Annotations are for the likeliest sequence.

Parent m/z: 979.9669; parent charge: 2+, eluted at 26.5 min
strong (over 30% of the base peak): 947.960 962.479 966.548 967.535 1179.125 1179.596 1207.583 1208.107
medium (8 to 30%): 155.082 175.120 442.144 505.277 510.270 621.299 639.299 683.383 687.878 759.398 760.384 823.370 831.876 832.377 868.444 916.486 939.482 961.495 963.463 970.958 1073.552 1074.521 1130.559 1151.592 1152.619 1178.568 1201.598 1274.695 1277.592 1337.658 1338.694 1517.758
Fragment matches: none
Interpretation: no reliable match
Measured neutral mass: 1957.919 Da

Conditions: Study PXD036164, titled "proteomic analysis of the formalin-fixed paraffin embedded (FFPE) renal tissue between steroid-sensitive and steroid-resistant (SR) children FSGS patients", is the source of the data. The sample was sourced from Homo sapiens. Sample conditions: material: kidney biopsy, formalin-fixed paraffin-embedded; clinical group: focal segmental glomerulosclerosis (children). The protein sample was treated with trypsin for digestion. MS2 spectra: HCD, acquired on Q Exactive HF.